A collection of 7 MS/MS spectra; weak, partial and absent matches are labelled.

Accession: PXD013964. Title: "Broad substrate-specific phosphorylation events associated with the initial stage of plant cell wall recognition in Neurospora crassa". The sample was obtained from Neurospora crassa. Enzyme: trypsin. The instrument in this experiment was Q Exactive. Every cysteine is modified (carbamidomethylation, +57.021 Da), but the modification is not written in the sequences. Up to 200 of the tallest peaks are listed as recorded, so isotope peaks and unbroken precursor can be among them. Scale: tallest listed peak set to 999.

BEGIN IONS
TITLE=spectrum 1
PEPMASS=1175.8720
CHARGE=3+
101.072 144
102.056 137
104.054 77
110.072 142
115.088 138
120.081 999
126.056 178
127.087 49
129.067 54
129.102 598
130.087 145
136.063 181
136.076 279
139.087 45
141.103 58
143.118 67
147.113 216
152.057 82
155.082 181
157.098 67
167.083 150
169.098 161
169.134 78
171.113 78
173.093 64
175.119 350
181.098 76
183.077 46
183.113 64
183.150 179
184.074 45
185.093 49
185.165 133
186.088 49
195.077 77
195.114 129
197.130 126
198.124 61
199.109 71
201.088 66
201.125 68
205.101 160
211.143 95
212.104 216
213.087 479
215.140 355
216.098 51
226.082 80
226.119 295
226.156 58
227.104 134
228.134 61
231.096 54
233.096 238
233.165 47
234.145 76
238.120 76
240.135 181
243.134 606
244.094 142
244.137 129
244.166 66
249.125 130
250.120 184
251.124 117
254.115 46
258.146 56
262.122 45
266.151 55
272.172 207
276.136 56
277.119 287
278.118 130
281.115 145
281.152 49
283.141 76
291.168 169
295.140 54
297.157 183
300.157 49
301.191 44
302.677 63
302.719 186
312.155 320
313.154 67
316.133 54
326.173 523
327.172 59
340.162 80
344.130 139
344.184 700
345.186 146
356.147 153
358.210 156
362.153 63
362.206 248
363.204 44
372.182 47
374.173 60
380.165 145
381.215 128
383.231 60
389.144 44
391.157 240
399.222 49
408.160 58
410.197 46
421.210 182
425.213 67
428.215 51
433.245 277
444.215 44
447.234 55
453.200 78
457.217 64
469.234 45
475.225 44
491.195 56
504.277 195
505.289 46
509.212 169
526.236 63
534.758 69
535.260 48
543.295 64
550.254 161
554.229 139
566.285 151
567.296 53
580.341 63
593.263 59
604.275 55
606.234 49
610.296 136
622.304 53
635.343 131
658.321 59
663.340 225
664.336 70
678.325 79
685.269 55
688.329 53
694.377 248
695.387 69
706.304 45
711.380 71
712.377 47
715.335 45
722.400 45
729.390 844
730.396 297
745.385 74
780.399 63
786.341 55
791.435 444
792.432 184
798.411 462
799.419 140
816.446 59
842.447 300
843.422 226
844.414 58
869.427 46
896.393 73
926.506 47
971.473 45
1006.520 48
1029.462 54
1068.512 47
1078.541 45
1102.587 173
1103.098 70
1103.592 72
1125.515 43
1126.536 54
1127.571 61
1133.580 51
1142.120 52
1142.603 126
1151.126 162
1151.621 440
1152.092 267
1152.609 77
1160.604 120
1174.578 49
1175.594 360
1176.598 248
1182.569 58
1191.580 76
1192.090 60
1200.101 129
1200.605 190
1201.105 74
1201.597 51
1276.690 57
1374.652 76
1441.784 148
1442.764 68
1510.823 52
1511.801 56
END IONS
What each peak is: 101.072 is Imm-Q; 102.056 is Imm-E; 104.054 is Imm-M; 120.081 is Imm-F; 129.102 is y1-H2O; 130.087 is y1-NH3; 136.076 is Imm-Y; 147.113 is y1; 173.093 is y4-NH3^2; 215.140 is a2; 216.098 is int. AGS; 234.145 is y2; 243.134 is b2; 244.137 is b2 isotope; 291.168 is y3; 297.157 is int. PQA; 326.173 is b3-H2O; 344.184 is b3; 345.186 is b3 isotope; 356.147 is int. PEE; 362.153 is int. TMF-H2O; 362.206 is y4; 380.165 is int. TMF; 408.160 is int. MFE; 421.210 is int. PPPE; 433.245 is y5; 453.200 is int. PPEE; 457.217 is b4-H2O; 469.234 is int. PEEI; 475.225 is b4; 504.277 is y6; 509.212 is int. ETMF; 550.254 is int. PPPEE; 554.229 is int. FENY; 566.285 is int. PPEEI; 604.275 is b5-H2O; 622.304 is b5; 663.340 is int. PPPEEI; 694.377 is int. PPEEIK; 711.380 is y8-H2O; 712.377 is y8-H2O isotope; 729.390 is y8; 730.396 is y8 isotope; 798.411 is y9-H3PO4; 799.419 is y9-H3PO4 isotope; 896.393 is y9; 926.506 is y10-H3PO4; 1125.515 is b9; 1191.580 is y22-H2O^2; 1192.090 is y22-H2O^2 isotope; 1200.101 is y23-H3PO4^2; 1200.605 is y23-H3PO4^2 isotope; 1201.105 is y23-H3PO4^2 2nd isotope; 1201.597 is y23-H3PO4^2 3rd isotope; 1441.784 is y15-H3PO4
Match: LETMFENYPPPEEIKS(ph)PVATFKS(ph)PQAAAGSK as its M+1 isotope
How sure: 0.85

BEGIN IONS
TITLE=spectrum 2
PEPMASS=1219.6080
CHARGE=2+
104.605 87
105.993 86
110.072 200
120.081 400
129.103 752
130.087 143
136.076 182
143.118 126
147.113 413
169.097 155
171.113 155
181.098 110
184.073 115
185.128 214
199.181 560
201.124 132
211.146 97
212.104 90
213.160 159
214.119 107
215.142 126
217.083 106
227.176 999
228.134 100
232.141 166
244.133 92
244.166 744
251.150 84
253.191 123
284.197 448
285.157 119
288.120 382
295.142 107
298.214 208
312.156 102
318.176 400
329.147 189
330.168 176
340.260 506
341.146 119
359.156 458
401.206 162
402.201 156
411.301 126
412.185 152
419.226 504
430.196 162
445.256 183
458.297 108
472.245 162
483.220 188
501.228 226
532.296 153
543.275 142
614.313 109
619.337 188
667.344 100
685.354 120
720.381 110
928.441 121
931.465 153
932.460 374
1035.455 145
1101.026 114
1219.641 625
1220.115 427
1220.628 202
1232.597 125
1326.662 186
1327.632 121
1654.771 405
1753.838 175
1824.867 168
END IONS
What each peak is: 129.103 is y1-H2O; 130.087 is y1-NH3; 147.113 is y1; 214.119 is int. AAA; 215.142 is b2; 244.133 is y2-NH3; 285.157 is int. AVN; 288.120 is int. TDA; 312.156 is b3-H2O; 318.176 is y3; 329.147 is int. DAAA; 330.168 is b3; 359.156 is int. TDAA; 401.206 is b4; 402.201 is y4-NH3; 419.226 is y4; 472.245 is b5; 543.275 is b6; 614.313 is b7; 619.337 is y6; 667.344 is b8-H2O; 685.354 is b8; 720.381 is y7; 1035.455 is b11; 1654.771 is y16; 1753.838 is y17; 1824.867 is y18
Match: ITDAAAAAVNDVTNALANTSLTGNK with a sodium ion in place of a proton (+21.982 Da); the site is not settled
How sure: 0.90

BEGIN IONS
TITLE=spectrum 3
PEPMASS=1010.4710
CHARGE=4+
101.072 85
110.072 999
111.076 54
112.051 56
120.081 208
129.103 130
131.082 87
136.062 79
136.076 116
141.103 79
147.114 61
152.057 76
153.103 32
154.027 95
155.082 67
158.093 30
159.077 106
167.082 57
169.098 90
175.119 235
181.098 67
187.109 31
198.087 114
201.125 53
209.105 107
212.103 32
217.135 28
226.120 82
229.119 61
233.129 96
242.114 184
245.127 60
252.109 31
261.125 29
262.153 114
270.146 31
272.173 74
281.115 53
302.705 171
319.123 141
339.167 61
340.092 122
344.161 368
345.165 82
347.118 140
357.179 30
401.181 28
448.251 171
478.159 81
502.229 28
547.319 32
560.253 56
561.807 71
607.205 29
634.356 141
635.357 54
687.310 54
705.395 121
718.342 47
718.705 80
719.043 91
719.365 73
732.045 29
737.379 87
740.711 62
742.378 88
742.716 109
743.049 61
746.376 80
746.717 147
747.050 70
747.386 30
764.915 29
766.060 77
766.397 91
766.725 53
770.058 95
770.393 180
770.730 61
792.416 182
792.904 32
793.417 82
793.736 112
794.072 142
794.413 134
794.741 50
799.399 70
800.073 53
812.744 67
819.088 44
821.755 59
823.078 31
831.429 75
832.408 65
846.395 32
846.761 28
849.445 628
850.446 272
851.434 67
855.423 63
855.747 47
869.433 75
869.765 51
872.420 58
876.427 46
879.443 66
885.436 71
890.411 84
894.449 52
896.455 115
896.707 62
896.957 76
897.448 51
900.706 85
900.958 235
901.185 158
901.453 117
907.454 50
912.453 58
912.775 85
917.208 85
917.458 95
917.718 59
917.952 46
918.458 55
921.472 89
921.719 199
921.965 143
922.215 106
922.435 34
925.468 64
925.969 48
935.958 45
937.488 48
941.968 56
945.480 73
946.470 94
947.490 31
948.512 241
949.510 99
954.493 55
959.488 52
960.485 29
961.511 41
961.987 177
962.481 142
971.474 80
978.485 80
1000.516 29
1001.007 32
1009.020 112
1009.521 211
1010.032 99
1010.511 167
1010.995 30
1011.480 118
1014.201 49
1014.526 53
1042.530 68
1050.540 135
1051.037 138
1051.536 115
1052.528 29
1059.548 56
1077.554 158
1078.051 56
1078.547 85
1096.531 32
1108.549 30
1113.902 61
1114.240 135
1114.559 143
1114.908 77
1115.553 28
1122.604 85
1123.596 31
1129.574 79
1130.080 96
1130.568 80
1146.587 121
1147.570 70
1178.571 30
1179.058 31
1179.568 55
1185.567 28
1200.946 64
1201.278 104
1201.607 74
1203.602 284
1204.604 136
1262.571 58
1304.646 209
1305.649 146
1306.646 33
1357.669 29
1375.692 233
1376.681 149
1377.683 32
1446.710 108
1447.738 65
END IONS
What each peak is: 101.072 is Imm-Q; 110.072 is Imm-H; 111.076 is Imm-H isotope; 131.082 is a2; 136.076 is Imm-Y; 158.093 is y1-NH3; 159.077 is b2; 169.098 is int. SV-H2O; 175.119 is y1; 187.109 is int. SV; 201.125 is int. EV-CO; 209.105 is int. HA; 229.119 is int. EV; 233.129 is int. PY-CO; 242.114 is b3-H3PO4; 245.127 is y2-NH3; 252.109 is int. NH; 261.125 is int. PY; 262.153 is y2; 339.167 is b4-H3PO4; 340.092 is b3; 448.251 is y4; 502.229 is b5-H3PO4; 547.319 is y5; 634.356 is y6; 635.357 is y6 isotope; 687.310 is b7-H3PO4; 705.395 is y7; 718.342 is y21^3; 792.416 is y8; 793.417 is y8 isotope; 794.413 is y8 2nd isotope; 831.429 is y9-H2O; 832.408 is y9-NH3; 849.445 is y9; 850.446 is y9 isotope; 855.423 is b24^3; 912.775 is b26^3; 948.512 is y10; 949.510 is y10 isotope; 971.474 is y20-H3PO4^2; 1059.548 is y11-H2O; 1077.554 is y11; 1129.574 is b22-H3PO4^2; 1130.080 is b22-H3PO4^2 isotope; 1146.587 is y12-H3PO4; 1178.571 is b22^2; 1203.602 is y13-H3PO4; 1204.604 is y13-H3PO4 isotope; 1304.646 is y14-H3PO4; 1305.649 is y14-H3PO4 isotope; 1306.646 is y14-H3PO4 2nd isotope; 1375.692 is y15-H3PO4; 1446.710 is y16-H3PO4
Match: SAT(ph)PYGQNHAGSAIPRPVLETQHAATGS(ph)EVGSASVSVSR as its M+2 isotope
How sure: 0.80
Could also be: S(ph)ATPYGQNHAGSAIPRPVLETQHAATGS(ph)EVGSASVSVSR as its M+2 isotope (prob. 0.10)
The doubt is over which residue is modified.

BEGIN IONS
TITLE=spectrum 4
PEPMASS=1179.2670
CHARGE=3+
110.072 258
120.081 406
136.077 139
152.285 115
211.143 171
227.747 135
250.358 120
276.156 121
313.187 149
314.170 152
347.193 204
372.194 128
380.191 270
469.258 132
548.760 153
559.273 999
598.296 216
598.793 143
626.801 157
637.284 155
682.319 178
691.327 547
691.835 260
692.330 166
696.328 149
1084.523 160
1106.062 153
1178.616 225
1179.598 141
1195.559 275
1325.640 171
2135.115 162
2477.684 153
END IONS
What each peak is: 110.072 is Imm-H; 120.081 is Imm-F; 136.077 is Imm-Y; 276.156 is y2; 314.170 is int. AEL; 347.193 is y3; 380.191 is b3; 548.760 is b9^2; 559.273 is y5; 598.296 is b10^2; 598.793 is b10^2 isotope; 626.801 is b11^2; 682.319 is b12-H2O^2; 691.327 is b12^2; 691.835 is b12^2 isotope; 696.328 is y6; 1084.523 is y10; 1195.559 is y11-NH3
Match: ELHHTYPAFVGELITTSAELLQTLSSHPDAEK as its M+1 isotope
How sure: 0.90

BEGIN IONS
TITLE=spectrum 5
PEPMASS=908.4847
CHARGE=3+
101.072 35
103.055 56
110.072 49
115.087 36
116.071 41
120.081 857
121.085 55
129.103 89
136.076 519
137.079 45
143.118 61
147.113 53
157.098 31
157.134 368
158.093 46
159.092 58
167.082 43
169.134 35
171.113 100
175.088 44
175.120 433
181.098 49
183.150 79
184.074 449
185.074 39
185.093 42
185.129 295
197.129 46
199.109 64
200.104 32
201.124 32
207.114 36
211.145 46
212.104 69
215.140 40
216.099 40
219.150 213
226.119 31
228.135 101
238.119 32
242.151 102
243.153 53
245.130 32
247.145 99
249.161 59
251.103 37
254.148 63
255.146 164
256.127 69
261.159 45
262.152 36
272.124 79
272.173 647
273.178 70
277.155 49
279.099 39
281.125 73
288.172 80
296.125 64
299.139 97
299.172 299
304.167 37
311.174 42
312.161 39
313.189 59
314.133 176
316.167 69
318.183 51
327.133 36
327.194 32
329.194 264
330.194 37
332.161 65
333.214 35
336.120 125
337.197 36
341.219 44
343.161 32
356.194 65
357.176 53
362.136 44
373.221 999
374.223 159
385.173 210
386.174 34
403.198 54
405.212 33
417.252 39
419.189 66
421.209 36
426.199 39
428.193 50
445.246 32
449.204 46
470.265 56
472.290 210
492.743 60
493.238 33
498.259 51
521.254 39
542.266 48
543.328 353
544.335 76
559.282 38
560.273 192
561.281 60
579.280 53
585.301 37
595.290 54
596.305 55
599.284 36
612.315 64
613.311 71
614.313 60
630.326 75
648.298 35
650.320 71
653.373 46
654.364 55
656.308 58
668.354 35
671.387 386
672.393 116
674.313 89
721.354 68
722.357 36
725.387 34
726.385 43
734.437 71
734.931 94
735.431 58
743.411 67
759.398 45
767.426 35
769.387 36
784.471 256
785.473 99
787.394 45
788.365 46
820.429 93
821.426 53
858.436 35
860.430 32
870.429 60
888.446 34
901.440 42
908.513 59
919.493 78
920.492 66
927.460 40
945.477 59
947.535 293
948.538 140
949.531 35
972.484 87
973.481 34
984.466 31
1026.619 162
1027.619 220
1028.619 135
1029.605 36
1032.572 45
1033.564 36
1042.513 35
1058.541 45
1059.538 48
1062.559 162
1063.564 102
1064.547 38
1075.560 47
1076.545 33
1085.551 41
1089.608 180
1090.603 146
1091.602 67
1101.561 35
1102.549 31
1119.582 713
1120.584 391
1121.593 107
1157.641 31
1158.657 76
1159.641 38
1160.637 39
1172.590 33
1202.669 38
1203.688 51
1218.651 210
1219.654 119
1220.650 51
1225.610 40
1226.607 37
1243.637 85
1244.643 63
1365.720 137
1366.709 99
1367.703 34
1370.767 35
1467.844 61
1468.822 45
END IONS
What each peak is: 101.072 is Imm-Q; 120.081 is Imm-F; 121.085 is Imm-F isotope; 129.103 is int. VG-CO; 136.076 is Imm-Y; 137.079 is Imm-Y isotope; 143.118 is int. GL-CO; 157.098 is int. VG; 157.134 is a2; 158.093 is y1-NH3; 167.082 is int. PS-H2O; 171.113 is int. GL; 175.120 is y1; 181.098 is int. TP-H2O; 185.093 is int. PS; 185.129 is b2; 197.129 is int. LT-H2O; 199.109 is int. TP; 200.104 is int. QA; 201.124 is int. VT; 212.104 is int. NP; 215.140 is int. LT; 219.150 is int. FV-CO; 228.135 is y4-NH3^2; 242.151 is int. LQ; 247.145 is int. FV; 249.161 is int. YL-CO; 251.103 is int. DY-CO; 255.146 is y2-NH3; 261.159 is int. FL; 272.124 is int. VGD; 272.173 is y2; 273.178 is y2 isotope; 277.155 is int. YL; 279.099 is int. DY; 281.125 is int. NPS-H2O; 299.139 is int. NPS; 299.172 is b3; 304.167 is int. FVG; 313.189 is int. LQA; 318.183 is int. GIF; 327.194 is y6-H2O^2; 332.161 is int. PSF; 336.120 is int. GDY; 343.161 is int. LDGG; 356.194 is y3-NH3; 373.221 is y3; 374.223 is y3 isotope; 405.212 is int. YLQ; 417.252 is int. GIFV; 445.246 is int. PSFL; 449.204 is int. GDYL; 472.290 is y4; 543.328 is y5; 544.335 is y5 isotope; 560.273 is int. PSFLD; 561.281 is int. PSFLD isotope; 612.315 is b6-H2O; 630.326 is b6; 653.373 is y6-H2O; 654.364 is y6-NH3; 671.387 is y6; 672.393 is y6 isotope; 726.385 is b7-NH3; 743.411 is b7; 784.471 is y7; 785.473 is y7 isotope; 858.436 is b8; 947.535 is y8; 948.538 is y8 isotope; 972.484 is b10; 973.481 is b10 isotope; 1062.559 is y9; 1063.564 is y9 isotope; 1102.549 is y10-NH3; 1119.582 is y10; 1120.584 is y10 isotope; 1121.593 is y10 2nd isotope; 1218.651 is y11; 1219.654 is y11 isotope; 1220.650 is y11 2nd isotope; 1243.637 is b13; 1244.643 is b13 isotope; 1365.720 is y12
Match: AINPSFLDGGLTGIFVGDYLQAVTPR as its M+2 isotope
How sure: 0.99

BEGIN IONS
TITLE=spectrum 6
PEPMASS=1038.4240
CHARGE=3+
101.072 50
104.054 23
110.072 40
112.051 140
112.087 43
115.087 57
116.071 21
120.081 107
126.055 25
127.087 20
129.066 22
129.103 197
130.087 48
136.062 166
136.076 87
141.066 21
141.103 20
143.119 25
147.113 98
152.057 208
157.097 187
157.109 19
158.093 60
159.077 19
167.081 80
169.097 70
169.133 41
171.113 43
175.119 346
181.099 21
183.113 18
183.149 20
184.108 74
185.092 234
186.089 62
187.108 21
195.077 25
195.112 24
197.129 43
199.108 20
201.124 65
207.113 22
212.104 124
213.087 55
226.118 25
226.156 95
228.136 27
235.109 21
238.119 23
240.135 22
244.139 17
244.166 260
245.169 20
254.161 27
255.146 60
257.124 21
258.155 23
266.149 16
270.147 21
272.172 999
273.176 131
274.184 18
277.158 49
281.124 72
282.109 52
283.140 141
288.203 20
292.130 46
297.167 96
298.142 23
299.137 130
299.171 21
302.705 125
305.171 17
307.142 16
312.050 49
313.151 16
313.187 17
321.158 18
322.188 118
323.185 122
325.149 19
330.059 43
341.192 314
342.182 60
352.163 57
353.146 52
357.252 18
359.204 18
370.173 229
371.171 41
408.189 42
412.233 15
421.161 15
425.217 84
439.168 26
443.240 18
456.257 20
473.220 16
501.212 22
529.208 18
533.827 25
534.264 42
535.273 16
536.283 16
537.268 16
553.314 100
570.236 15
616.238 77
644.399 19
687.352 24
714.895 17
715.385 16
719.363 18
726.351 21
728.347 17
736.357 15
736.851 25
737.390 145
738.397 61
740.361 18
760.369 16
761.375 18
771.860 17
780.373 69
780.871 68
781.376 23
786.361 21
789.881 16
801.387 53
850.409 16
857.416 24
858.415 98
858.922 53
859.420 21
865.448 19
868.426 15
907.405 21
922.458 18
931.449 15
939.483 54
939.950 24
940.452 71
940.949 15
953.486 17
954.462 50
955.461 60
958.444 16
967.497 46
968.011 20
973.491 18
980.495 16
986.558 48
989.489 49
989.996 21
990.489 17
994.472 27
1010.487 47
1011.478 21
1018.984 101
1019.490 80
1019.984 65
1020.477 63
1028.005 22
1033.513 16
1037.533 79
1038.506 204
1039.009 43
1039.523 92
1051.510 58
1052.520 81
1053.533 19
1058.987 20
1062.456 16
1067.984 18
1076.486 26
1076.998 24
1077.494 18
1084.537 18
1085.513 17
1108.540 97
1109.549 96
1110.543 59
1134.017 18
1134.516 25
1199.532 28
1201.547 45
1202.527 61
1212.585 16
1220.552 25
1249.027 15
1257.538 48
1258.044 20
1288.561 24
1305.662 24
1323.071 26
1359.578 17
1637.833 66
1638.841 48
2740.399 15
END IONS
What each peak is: 104.054 is Imm-M; 112.087 is Imm-R-NH3; 136.076 is Imm-Y; 157.097 is a2; 157.109 is y1-H2O; 158.093 is y1-NH3; 167.081 is b2-H2O; 175.119 is y1; 185.092 is b2; 254.161 is y2-H2O; 255.146 is y2-NH3; 272.172 is y2; 273.176 is y2 isotope; 281.124 is b3-H2O; 282.109 is b3-NH3; 283.140 is int. PNA; 299.137 is b3; 352.163 is b4-H2O; 353.146 is b4-NH3; 370.173 is b4; 412.233 is y4-H3PO4; 473.220 is a5; 501.212 is b5; 529.208 is int. PNAMD; 616.238 is b6; 736.851 is y13-H3PO4^2; 780.373 is y14-H3PO4^2; 780.871 is y14-H3PO4^2 isotope; 781.376 is y14-H3PO4^2 2nd isotope; 858.415 is y16-H3PO4^2; 858.922 is y16-H3PO4^2 isotope; 859.420 is y16-H3PO4^2 2nd isotope; 907.405 is y16^2; 939.950 is y17-H3PO4^2; 940.452 is y17-H3PO4^2 isotope; 940.949 is y17-H3PO4^2 2nd isotope; 1018.984 is y19-H3PO4^2; 1019.490 is y19-H3PO4^2 isotope; 1019.984 is y19-H3PO4^2 2nd isotope; 1020.477 is y19-H3PO4^2 3rd isotope; 1076.486 is y20-H3PO4^2; 1134.017 is y21-H3PO4^2; 1134.516 is y21-H3PO4^2 isotope; 1199.532 is y22-H3PO4^2; 1212.585 is y11-H3PO4
Match: SPNAMDMDDGTYGVSPYSNNNNTRGT(ph)PR as its M+2 isotope
How sure: 0.60
Could also be: SPNAMDMDDGTYGVSPYSNNNNT(ph)RGTPR as its M+2 isotope (prob. 0.15); SPNAMDMDDGTYGVSPYS(ph)NNNNTRGTPR as its M+2 isotope (prob. 0.10); SPNAMDMDDGTYGVS(ph)PYSNNNNTRGTPR as its M+2 isotope (prob. 0.05)
The doubt is over which residue is modified.

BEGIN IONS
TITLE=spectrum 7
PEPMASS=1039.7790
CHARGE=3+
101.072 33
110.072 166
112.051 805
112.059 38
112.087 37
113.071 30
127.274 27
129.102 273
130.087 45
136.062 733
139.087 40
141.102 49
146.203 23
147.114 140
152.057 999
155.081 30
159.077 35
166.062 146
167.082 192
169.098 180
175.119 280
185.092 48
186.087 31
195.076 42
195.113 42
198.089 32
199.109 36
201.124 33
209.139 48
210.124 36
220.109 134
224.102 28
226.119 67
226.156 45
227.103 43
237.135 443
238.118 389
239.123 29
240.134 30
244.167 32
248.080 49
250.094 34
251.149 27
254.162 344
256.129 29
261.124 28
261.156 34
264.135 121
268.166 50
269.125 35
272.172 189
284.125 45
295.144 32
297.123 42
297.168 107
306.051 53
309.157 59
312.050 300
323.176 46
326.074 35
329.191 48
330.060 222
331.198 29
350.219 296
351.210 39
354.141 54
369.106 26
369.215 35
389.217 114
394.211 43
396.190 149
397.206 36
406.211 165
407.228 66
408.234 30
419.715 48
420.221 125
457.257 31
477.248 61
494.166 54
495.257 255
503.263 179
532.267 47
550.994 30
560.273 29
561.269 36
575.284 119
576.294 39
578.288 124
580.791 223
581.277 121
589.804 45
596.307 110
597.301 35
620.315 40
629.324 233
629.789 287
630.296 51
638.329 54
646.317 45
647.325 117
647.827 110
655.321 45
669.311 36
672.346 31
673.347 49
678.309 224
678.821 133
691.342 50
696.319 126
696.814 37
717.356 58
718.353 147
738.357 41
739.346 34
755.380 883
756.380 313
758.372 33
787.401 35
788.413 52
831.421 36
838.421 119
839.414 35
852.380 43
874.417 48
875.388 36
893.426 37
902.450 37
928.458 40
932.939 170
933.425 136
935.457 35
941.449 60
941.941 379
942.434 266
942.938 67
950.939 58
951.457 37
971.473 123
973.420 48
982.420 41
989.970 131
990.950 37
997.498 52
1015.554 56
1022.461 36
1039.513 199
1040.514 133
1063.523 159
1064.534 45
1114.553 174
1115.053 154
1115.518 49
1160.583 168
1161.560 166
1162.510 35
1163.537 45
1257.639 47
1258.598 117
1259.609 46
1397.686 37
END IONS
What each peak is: 101.072 is Imm-Q; 110.072 is Imm-H; 112.087 is Imm-R-NH3; 159.077 is b2; 175.119 is y1; 238.118 is int. TPG-H2O; 239.123 is int. TPG-H2O isotope; 254.162 is y2-H2O; 256.129 is int. TPG; 264.135 is y5-NH3^2; 268.166 is int. PAV; 272.172 is y2; 309.157 is int. PGPG; 326.074 is b3; 329.191 is y3; 369.215 is int. PAVT; 396.190 is b5-H3PO4; 419.715 is y9-H3PO4^2; 420.221 is int. PPPQ; 457.257 is y4; 494.166 is b5; 495.257 is b6-H3PO4; 532.267 is y11-H3PO4^2; 580.791 is y12-H3PO4^2; 596.307 is b7-H3PO4; 629.324 is y13-H3PO4^2; 629.789 is y12^2; 630.296 is y12^2 isotope; 678.309 is y13^2; 738.357 is y8-NH3; 755.380 is y8; 756.380 is y8 isotope; 838.421 is y9-H3PO4; 1063.523 is y11-H3PO4; 1064.534 is y11-H3PO4 isotope; 1160.583 is y12-H3PO4; 1163.537 is y24-H3PO4^2; 1257.639 is y13-H3PO4
Match: TGS(ph)PAVTPGPGHNLSAAS(ph)PPPQT(ph)PGGSQGPR
How sure: 0.45
Could also be: T(ph)GSPAVTPGPGHNLSAAS(ph)PPPQT(ph)PGGSQGPR (prob. 0.25); TGS(ph)PAVTPGPGHNLS(ph)AASPPPQT(ph)PGGSQGPR (prob. 0.10); T(ph)GSPAVTPGPGHNLS(ph)AASPPPQT(ph)PGGSQGPR (prob. 0.05)
The doubt is over which residue is modified.